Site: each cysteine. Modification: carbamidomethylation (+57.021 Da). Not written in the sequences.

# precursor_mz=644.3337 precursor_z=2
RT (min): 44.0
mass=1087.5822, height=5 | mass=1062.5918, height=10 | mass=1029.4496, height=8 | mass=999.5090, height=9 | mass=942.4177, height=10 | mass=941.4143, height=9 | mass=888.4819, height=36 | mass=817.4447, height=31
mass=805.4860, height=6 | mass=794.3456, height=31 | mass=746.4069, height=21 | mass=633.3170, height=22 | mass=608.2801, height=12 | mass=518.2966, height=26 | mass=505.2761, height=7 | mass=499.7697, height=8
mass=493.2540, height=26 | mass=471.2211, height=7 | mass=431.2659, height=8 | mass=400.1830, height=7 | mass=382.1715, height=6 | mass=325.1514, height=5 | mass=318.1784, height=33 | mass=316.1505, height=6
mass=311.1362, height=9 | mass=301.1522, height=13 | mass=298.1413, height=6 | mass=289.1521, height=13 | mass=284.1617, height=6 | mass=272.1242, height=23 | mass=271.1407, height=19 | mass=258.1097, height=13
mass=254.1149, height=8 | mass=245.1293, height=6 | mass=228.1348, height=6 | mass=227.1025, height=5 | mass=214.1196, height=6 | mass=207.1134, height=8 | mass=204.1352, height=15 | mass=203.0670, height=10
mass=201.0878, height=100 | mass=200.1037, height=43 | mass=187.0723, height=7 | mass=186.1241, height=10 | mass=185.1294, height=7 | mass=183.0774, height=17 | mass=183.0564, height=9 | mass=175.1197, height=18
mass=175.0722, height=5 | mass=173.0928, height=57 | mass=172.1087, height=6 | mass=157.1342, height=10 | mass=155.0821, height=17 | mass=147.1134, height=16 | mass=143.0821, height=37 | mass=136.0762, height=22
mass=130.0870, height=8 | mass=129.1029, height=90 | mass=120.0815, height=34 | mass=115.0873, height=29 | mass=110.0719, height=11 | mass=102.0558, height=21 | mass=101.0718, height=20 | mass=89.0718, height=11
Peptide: AEAQAALDSLNGK
Estimated confidence: secure, 99%
Modifications: none
Chemical formula: C53H90N16O21
Calculated monoisotopic mass: 1286.6466 Da
Precursor mass error: +4.8 ppm
Share of listed intensity explained: 66%
Observed mass: 1286.653 Da
Marked peaks: y1 at 147.1134, y2 at 204.1352, y3 at 318.1784, y4 at 431.2659, y5 at 518.2966, y6 at 633.3170, y7 at 746.4069, y8 at 817.4447, y9 at 888.4819, y11 at 1087.5822, b2 at 201.0878, b3 at 272.1242, b4 at 400.1830, b5 at 471.2211, y1-H2O at 129.1029, y1-NH3 at 130.0870, y2-H2O at 186.1241, y3-NH3 at 301.1522, y10-NH3 at 999.5090, y10-H2O 2+ at 499.7697, b2-H2O at 183.0774, b3-H2O at 254.1149, b4-H2O at 382.1715, a2 at 173.0928, AL-CO internal at 157.1342, AQ-CO internal at 172.1087, DS-CO internal at 175.0722, AL internal at 185.1294, AQ internal at 200.1037, DS internal at 203.0670, LN internal at 228.1348, AQA internal at 271.1407, LDS-H2O internal at 298.1413, LDS internal at 316.1505, imm(Q) at 101.0718, imm(E) at 102.0558
Apparently also in the isolation window: AADSFGEDGNFR [z=2] - b2 at 143.0821, y1 at 175.1197, b3 at 258.1097, y4 at 493.2540, y5 at 608.2801, y7 at 794.3456, y8 at 941.4143

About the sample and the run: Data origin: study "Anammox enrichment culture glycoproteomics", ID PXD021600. The study covers Candidatus Kuenenia stuttgartensis and Candidatus Brocadia sapporoensis. Conditions of this sample: material: enrichment culture biomass. The sample was digested using trypsin. Fragment spectra were generated by HCD and measured on Q Exactive.